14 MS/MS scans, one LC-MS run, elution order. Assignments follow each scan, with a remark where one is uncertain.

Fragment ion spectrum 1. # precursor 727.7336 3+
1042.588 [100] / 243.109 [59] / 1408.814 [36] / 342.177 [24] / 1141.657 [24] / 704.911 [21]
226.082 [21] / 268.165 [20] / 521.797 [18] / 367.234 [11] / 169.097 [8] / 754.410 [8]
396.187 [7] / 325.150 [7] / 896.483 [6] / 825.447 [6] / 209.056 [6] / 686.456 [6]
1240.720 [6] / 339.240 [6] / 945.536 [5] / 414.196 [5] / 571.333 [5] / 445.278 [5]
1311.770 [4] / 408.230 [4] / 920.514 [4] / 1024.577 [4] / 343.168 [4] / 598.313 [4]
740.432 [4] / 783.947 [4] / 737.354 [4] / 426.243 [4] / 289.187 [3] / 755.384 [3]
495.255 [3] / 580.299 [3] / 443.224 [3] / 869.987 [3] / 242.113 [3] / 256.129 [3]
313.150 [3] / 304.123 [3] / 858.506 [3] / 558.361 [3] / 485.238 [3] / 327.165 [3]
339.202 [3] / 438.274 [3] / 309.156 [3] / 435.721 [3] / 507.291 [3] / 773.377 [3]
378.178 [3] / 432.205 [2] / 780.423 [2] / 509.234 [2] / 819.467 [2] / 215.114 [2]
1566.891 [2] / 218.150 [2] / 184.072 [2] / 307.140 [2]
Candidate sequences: unidentified

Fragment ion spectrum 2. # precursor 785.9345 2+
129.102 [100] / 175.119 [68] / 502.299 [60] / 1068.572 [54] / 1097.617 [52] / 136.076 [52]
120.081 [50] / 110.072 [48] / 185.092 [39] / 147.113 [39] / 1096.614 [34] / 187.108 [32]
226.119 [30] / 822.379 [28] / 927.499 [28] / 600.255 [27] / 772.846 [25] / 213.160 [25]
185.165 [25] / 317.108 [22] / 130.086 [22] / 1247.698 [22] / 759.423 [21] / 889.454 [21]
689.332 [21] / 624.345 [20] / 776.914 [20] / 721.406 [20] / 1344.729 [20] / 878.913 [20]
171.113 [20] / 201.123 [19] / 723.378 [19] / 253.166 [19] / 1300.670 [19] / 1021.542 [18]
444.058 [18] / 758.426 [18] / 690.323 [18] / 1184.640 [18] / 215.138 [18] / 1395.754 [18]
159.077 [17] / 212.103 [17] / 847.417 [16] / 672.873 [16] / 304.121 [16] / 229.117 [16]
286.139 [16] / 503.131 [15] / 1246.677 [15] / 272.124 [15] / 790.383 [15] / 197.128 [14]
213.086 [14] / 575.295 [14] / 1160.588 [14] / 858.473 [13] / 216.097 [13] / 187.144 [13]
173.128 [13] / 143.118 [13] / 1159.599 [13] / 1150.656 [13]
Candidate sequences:
* IRAEEIQIDVVER picked at isotope +1 - uncertain
Annotated peaks:
y1 175.119
y4 502.299
b9 1068.572
parent-NH3(2+) 776.914
b2-NH3 253.166
y11 1300.670
b12 1395.754
y7 858.473

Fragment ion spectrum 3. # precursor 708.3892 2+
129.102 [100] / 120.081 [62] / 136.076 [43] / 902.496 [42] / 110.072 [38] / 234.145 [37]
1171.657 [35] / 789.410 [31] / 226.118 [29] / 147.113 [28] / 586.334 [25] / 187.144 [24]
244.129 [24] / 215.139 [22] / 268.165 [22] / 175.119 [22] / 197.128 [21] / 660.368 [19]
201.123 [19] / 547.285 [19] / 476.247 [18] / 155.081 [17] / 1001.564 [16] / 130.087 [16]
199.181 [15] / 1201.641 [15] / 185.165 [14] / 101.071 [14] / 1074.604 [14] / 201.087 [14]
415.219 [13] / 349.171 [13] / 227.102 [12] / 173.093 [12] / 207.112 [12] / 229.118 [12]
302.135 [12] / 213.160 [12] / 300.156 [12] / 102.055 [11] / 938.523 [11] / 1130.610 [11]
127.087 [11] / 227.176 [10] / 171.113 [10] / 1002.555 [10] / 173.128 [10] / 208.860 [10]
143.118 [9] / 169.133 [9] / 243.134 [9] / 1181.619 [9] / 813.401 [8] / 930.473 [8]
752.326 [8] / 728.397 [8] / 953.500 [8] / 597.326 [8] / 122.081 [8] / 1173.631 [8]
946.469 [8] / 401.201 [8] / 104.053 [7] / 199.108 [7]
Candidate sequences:
* KDPGLSELLLDSK picked at isotope +1 - favoured
Annotated peaks:
y1-H2O 129.102
y2 234.145
y11 1171.657
b2-H2O 226.118
y1 147.113
y11(2+) 586.334
b2 244.129
internal PGL 268.165
y1-NH3 130.087
y10 1074.604
y3 349.171
b2-NH3 227.102
E immonium 102.055
internal PGLSEL 597.326

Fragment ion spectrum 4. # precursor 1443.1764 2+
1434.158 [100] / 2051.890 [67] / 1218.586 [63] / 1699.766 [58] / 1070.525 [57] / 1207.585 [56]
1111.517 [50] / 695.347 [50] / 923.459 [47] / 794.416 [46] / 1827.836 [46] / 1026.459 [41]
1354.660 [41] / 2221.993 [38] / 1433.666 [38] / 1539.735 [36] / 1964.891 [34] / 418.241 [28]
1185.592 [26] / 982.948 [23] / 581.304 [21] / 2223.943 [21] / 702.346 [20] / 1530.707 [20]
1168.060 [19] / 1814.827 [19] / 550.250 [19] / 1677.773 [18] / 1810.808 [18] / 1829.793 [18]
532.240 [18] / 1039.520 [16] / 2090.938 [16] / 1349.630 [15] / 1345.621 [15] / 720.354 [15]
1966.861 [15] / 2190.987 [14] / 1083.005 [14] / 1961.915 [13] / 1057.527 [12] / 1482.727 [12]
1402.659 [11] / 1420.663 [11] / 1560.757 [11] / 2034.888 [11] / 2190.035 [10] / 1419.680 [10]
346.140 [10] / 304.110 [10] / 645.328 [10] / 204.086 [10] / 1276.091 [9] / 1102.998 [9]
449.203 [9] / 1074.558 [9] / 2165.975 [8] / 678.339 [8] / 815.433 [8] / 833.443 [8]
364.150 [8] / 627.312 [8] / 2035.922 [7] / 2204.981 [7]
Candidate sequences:
* SVFDTIGISHQC(+57.02)GQFHFEVNYGSVR picked at isotope +1 - secure
PTMs: carbamidomethylation on C12 | Molecular formula: C128H186N36O39S | Calculated mass: 2883.3399 Da | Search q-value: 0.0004
Annotated peaks:
parent-NH3(2+) 1434.158
y17 2051.890
y21(2+) 1218.586
y14 1699.766
y9 1070.525
y10 1207.585
y19(2+) 1111.517
y6 695.347
y8 923.459
y7 794.416
y15 1827.836
y17(2+) 1026.459
y11 1354.660
parent-H2O(2+) 1433.666
y13 1539.735
y16 1964.891
y4 418.241
b11 1185.592
y16(2+) 982.948
y5 581.304
b7-H2O 702.346
b14 1530.707
y20(2+) 1168.060
b16 1814.827
b5 550.250
b15 1677.773
y15-NH3 1810.808
b5-H2O 532.240
b10-H2O 1039.520
b18 2090.938
y23(2+) 1349.630
b12 1345.621
b7 720.354
y18(2+) 1083.005
b17 1961.915
b10 1057.527
y12 1482.727
b13 1402.659
y17-NH3 2034.888
b19 2190.035
internal FDT-H2O 346.140
b6-H2O 645.328
y22(2+) 1276.091
y19-NH3(2+) 1102.998
b4 449.203
b8-H2O 815.433
b8 833.443
internal FDT 364.150
y19-NH3 2204.981

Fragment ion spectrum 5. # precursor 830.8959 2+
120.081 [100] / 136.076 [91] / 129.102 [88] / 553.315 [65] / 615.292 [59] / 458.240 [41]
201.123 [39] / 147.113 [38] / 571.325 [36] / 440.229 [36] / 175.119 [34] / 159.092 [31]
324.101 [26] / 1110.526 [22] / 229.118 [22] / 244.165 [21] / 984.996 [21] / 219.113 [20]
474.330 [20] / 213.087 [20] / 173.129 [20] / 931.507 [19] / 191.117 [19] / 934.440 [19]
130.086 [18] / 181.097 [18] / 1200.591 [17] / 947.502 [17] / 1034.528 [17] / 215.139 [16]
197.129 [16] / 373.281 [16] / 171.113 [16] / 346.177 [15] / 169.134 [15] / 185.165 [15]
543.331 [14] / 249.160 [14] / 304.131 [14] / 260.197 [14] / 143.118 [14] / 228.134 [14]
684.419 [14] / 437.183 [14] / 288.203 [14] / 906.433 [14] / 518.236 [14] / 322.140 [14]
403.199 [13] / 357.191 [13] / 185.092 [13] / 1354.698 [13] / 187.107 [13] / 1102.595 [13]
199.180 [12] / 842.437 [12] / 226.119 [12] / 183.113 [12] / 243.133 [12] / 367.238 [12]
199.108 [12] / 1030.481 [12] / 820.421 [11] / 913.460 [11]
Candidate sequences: unknown

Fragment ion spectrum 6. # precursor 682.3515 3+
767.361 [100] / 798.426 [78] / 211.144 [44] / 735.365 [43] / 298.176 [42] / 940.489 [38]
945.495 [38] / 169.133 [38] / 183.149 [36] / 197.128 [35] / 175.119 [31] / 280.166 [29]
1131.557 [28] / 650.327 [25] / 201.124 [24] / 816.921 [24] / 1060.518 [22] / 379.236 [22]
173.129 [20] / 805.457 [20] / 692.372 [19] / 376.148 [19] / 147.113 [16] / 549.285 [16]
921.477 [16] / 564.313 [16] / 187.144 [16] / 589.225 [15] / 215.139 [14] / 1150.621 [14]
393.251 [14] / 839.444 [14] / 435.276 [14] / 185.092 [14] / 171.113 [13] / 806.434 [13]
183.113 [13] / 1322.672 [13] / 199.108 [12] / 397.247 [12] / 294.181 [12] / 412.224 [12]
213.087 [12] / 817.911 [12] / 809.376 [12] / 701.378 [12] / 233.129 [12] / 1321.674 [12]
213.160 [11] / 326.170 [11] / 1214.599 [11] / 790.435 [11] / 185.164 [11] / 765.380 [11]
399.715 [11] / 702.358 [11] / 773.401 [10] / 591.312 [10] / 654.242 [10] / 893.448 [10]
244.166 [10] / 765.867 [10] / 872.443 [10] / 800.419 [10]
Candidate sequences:
* IPVTVPSAM(+15.99)ADFPHELFR picked at isotope +2 - probable
PTMs: oxidation on M9 | Molecular formula: C94H143N23O26S | Calculated mass: 2042.0295 Da | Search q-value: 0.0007
Annotated peaks:
y13(2+) 767.361
y6 798.426
b2 211.144
y13-CH4SO(2+) 735.365
internal PVT 298.176
y7 945.495
a2 183.149
y1 175.119
internal PVT-H2O 280.166
y9 1131.557
y8 1060.518
y4 564.313
internal PSAM(+15.99)AD 589.225
b4-H2O 393.251
y3 435.276
internal PVTV 397.247
y5 701.378
y10-CH4SO 1214.599
y6(2+) 399.715

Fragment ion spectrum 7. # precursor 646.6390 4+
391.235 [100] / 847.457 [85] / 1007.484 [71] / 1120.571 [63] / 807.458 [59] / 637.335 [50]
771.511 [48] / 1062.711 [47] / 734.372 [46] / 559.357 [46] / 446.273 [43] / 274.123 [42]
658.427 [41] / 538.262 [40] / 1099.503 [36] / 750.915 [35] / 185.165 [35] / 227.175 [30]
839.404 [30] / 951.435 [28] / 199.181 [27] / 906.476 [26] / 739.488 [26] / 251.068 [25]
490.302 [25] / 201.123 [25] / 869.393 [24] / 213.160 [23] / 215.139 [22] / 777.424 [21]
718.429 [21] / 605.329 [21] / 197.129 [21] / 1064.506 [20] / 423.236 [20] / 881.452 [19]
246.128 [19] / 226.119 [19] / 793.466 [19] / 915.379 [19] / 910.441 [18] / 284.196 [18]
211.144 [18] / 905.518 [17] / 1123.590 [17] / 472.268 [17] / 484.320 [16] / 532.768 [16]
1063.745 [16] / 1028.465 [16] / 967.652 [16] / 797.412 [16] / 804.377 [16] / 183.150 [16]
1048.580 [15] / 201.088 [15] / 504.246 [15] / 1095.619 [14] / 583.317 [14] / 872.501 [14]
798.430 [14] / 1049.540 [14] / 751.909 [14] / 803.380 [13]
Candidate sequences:
* NELHGLLEKPQLAGIPVLVLGNKK picked at isotope +3 - probable
PTMs: none | Molecular formula: C118H202N32O32 | Calculated mass: 2579.5163 Da | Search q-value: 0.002
Annotated peaks:
b15(2+) 807.458
y7 771.511
y5 559.357
y4 446.273
y6 658.427
b14(2+) 750.915
b8 906.476
b7 777.424
internal GLL 284.196
b17(2+) 905.518
y9(2+) 484.320

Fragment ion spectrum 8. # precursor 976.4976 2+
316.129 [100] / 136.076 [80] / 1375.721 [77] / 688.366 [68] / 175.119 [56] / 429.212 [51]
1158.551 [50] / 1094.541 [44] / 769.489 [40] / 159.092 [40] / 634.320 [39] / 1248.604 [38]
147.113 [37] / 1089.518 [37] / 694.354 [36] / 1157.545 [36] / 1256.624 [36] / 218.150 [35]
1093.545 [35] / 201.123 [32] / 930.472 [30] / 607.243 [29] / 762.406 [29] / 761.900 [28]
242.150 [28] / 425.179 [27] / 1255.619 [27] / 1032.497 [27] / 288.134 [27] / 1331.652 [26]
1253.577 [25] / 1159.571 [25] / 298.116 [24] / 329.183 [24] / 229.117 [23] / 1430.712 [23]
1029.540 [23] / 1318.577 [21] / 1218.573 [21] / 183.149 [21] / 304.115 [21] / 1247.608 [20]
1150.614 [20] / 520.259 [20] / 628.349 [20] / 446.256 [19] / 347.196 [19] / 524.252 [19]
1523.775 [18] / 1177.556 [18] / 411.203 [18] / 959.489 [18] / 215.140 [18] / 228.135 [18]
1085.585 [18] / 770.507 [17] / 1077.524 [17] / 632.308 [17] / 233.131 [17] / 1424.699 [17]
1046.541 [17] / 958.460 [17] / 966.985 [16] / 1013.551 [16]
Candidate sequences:
* EWIFPGAHEDPILVEAK picked at isotope +1 - secure
PTMs: none | Molecular formula: C92H135N21O26 | Calculated mass: 1949.9887 Da | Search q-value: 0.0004
Annotated peaks:
b2 316.129
y13 1375.721
y13(2+) 688.366
b3 429.212
y7 769.489
W immonium 159.092
y1 147.113
y2 218.150
y2-NH3 201.123
internal PGAHED 607.243
y14(2+) isotope 762.406
y14(2+) 761.900
a2 288.134
b2-H2O 298.116
y3-H2O 329.183
y10 1150.614
y4 446.256
y3 347.196
b3-H2O 411.203
parent-H2O(2+) 966.985
y9 1013.551

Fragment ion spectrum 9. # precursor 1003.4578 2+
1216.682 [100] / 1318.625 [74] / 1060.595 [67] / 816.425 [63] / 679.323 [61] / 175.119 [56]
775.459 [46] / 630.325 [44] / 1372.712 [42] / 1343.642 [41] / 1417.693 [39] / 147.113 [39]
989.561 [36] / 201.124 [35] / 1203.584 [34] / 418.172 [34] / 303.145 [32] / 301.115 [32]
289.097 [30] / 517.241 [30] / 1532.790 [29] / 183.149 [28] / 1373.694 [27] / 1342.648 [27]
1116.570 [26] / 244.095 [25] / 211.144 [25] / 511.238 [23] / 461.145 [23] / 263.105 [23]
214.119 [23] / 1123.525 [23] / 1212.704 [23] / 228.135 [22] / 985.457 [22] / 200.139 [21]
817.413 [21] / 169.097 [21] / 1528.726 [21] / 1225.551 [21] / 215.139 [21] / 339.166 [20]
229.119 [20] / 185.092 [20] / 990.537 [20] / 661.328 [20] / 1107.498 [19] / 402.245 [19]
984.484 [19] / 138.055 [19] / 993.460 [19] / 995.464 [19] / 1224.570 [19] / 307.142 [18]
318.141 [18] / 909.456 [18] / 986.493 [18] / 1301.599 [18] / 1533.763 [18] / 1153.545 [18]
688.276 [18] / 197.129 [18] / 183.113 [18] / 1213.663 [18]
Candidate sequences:
* GDQC(+57.02)QVDSNSVSVLVDHF - probable
PTMs: carbamidomethylation on C4 | Molecular formula: C83H128N24O32S | Calculated mass: 2004.8847 Da | Error: +8.1 ppm | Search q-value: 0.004
Annotated peaks:
y12 1318.625
y7 816.425
y5 630.325
y13 1417.693
y3 418.172
y2 303.145
b3 301.115
y4 517.241
y10 1116.570
b4 461.145
y14-NH3 1528.726
y12-NH3 1301.599
b6 688.276

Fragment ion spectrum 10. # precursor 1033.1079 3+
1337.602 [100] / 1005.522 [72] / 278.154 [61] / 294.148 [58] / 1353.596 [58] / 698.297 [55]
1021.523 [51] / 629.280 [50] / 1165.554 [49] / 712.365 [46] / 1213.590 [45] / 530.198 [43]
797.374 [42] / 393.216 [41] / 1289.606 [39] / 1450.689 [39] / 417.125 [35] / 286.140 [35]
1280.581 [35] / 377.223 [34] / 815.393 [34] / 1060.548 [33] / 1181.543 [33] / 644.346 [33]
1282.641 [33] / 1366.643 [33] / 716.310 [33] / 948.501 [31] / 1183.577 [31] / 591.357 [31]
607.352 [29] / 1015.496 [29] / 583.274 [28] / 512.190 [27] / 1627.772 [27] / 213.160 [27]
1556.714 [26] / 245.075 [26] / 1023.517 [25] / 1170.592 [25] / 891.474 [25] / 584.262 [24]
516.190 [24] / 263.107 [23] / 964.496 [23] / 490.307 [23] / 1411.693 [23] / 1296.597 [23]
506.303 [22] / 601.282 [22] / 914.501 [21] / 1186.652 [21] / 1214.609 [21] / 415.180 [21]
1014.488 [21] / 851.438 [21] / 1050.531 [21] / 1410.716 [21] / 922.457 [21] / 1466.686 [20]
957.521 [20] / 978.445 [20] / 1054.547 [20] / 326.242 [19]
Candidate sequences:
* LGDEDVSVYC(+57.02)SM(+15.99)SGELGDC(+57.02)GGGGWTLVMK picked at isotope +2 - secure
PTMs: carbamidomethylation on C10, oxidation on M12 and carbamidomethylation on C19 | Molecular formula: C128H199N33O48S4 | Calculated mass: 3094.3028 Da | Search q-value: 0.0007
Annotated peaks:
y13 1337.602
y10 1005.522
y2 278.154
b7-H2O 698.297
b6 629.280
y11 1165.554
b8-H2O 797.374
y14 1450.689
internal GDED 417.125
b3 286.140
y12 1280.581
y3 377.223
b7 716.310
y9 948.501
y5 591.357
internal LV 213.160
internal DE 245.075
y8 891.474
y4 490.307
a6 601.282
b4 415.180
b9 978.445

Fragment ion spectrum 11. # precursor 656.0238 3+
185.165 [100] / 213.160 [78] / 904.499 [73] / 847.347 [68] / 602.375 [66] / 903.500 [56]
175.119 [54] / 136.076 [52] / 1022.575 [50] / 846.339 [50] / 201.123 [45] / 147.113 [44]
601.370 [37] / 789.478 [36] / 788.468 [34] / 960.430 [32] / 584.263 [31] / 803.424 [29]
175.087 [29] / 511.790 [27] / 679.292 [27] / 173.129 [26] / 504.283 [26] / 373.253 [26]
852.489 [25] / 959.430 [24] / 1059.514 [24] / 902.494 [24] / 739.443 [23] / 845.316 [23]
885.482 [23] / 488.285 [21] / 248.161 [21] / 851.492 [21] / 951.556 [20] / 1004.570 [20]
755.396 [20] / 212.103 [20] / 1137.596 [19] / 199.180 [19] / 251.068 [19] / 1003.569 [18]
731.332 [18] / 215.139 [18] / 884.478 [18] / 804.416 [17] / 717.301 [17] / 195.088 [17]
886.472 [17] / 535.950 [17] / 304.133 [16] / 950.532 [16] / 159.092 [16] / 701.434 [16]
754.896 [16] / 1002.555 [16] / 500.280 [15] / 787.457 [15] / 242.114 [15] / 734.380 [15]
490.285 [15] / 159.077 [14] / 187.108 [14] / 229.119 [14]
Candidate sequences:
* IVFPNGSIDPWHALGITK picked at isotope +1 - probable
PTMs: none | Molecular formula: C93H141N23O24 | Calculated mass: 1964.0520 Da | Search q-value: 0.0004
Annotated peaks:
a2 185.165
b2 213.160
y9 1022.575
y4-NH3(2+) 201.123
y1 147.113
internal PNGSID 584.263
y15(2+) 803.424
y9(2+) 511.790
y7 739.443
y2 248.161
y9-H2O 1004.570
y14(2+) isotope 755.396
y10 1137.596
y15(3+) 535.950
W immonium 159.092
y14(2+) 754.896

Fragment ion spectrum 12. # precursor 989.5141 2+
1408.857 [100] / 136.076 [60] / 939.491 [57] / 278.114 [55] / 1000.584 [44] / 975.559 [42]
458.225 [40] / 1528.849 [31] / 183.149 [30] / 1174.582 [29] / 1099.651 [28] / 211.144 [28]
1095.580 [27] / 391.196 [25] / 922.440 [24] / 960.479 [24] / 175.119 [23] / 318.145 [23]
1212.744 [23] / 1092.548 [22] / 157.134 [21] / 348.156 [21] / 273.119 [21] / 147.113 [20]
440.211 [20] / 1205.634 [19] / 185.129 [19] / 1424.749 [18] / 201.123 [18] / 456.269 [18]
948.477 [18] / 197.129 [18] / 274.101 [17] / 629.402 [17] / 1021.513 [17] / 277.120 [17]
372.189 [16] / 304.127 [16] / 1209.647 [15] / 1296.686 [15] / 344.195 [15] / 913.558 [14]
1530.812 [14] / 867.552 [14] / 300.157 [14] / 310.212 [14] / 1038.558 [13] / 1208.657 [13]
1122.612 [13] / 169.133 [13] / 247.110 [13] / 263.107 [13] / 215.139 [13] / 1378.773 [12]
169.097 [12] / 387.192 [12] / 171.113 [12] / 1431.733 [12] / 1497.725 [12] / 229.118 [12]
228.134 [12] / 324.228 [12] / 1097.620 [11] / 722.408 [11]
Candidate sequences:
* FEAVVSGLPEPEIEWFK picked at isotope +1 - uncertain
Annotated peaks:
y9 1174.582
b3 348.156
y1 147.113
y7 948.477
b2 277.120
y13 1530.812
y12 1431.733
b14 1497.725

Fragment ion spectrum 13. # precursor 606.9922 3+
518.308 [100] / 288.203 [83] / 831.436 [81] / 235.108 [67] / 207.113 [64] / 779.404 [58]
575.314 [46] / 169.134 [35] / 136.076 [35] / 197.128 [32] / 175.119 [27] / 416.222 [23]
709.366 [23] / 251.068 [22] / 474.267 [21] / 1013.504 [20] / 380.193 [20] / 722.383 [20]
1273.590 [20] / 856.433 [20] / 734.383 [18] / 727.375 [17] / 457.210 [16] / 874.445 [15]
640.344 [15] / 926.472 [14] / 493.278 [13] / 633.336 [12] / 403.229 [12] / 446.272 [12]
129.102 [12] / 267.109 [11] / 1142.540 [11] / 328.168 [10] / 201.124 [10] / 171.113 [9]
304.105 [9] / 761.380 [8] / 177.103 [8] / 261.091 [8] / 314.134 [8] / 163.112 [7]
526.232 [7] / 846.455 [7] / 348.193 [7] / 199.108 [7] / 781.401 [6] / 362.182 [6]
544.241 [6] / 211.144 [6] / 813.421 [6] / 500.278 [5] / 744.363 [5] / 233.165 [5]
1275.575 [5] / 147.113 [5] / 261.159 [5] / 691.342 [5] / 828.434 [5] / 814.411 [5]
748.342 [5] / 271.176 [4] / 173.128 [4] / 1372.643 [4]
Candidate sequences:
* EHLLFSFIPTDPFVR picked at isotope +1 - secure
PTMs: none | Molecular formula: C88H128N20O22 | Calculated mass: 1816.9512 Da | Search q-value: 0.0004
Annotated peaks:
y4 518.308
y7 831.436
y1 175.119
y7(2+) 416.222
b6-H2O 709.366
b3 380.193
b7-H2O 856.433
y6 734.383
b6 727.375
b7 874.445
b5 640.344
b4 493.278
y5 633.336
b2 267.109
internal PTD 314.134
a7 846.455
internal LFS 348.193
b3-H2O 362.182
y7-H2O 813.421
y7-NH3 814.411

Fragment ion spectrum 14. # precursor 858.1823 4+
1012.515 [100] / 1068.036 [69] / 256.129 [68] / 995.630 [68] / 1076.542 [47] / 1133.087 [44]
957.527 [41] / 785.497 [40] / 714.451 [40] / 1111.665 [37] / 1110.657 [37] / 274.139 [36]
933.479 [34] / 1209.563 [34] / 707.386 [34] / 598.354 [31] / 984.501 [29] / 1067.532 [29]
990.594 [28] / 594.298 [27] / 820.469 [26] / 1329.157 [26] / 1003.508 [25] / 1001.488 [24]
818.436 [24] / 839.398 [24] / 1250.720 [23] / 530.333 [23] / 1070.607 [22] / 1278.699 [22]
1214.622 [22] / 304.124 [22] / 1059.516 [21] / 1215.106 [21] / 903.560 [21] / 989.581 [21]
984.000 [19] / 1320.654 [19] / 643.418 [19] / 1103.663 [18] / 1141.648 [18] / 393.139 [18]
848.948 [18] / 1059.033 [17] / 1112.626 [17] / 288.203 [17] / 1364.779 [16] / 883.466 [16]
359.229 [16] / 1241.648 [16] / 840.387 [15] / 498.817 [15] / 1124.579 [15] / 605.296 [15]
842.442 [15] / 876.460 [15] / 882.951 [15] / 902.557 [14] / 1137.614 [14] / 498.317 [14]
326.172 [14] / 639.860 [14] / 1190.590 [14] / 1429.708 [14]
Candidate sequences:
* TTAIGQSINDYLQGTTELEDHAIHLLFSANR picked at isotope +1 - secure
PTMs: none | Molecular formula: C149H234N42O51 | Calculated mass: 3427.7008 Da | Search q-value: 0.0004
Annotated peaks:
y18(2+) 1012.515
y19-NH3(2+) 1068.036
b3-H2O 256.129
y19(2+) 1076.542
y20(2+) 1133.087
y8 957.527
b3 274.139
y16(2+) 933.479
y6 707.386
y17(2+) isotope 984.501
y19-H2O(2+) 1067.532
y5 594.298
y7 820.469
y23(2+) 1329.157
y18-H2O(2+) 1003.508
b10 1001.488
y14(2+) 818.436
y9 1070.607
y11 1278.699
y21(2+) 1214.622
y17(2+) 984.000
y23-NH3(2+) 1320.654
y10 1141.648
internal NDY 393.139
y20-NH3(2+) 1124.579
y15(2+) 882.951
y11(2+) 639.860

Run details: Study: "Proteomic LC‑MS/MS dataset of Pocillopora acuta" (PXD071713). The sample was obtained from Pocillopora acuta. The sample: material: whole larvae (pool of 10); time: stage 4 settler. Protein digestion was performed with trypsin. Data were collected with HCD fragmentation on Q Exactive HF.